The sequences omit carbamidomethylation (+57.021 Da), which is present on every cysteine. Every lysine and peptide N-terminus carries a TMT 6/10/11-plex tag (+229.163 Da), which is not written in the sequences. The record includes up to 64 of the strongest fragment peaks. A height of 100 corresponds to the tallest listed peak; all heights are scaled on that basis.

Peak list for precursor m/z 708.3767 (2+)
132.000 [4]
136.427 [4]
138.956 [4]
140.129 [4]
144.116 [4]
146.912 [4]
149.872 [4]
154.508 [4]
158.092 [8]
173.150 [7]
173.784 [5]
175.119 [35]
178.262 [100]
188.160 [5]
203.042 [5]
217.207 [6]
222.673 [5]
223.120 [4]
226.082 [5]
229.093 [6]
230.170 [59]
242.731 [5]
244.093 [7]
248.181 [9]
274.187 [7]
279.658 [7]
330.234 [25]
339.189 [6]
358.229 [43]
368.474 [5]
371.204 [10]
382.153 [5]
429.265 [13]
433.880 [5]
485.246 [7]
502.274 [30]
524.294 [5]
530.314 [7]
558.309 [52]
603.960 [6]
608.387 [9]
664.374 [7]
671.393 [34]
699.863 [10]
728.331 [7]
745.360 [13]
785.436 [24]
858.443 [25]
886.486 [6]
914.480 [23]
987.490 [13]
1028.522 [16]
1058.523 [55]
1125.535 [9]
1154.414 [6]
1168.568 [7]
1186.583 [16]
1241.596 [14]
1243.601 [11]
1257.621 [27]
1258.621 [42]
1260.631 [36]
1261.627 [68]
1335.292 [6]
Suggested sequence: QAEINENNVR (confidence 0.99)
Calculated monoisotopic mass: 1414.7367 Da; Precursor error: +1.5 ppm; Share of listed intensity explained: 54%; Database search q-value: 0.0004; Stretches of unproven order: none
Peak assignments: 158.092 (y1-NH3), 175.119 (y1), 226.082 (int NE-H2O), 229.093 (int NN), 230.170 (whole tag), 244.093 (int NE), 274.187 (y2), 330.234 (a1), 358.229 (b1), 371.204 (y3-NH3), 429.265 (b2), 485.246 (y4-NH3), 502.274 (y4), 530.314 (a3), 558.309 (b3), 671.393 (b4), 699.863 (parent-NH3(2+)), 728.331 (y6-NH3), 745.360 (y6), 785.436 (b5), 858.443 (y7), 886.486 (a6), 914.480 (b6), 987.490 (y8), 1028.522 (b7), 1058.523 (y9), 1125.535 (b8-NH3)

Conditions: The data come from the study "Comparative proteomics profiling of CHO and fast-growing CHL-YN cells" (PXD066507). This sample is of Cricetulus griseus origin. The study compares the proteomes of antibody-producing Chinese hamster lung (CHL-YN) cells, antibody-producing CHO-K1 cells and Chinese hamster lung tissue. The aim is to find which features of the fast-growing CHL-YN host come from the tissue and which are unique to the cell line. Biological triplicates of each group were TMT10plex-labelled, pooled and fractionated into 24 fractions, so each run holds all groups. Recorded for this sample: tmt channels: CHO-K1-IgG cells, CHL-YN-IgG cells, lung tissue (triplicates); fraction: 23. Proteolysis: trypsin. MS/MS on Orbitrap Fusion Lumos, fragmentation by HCD.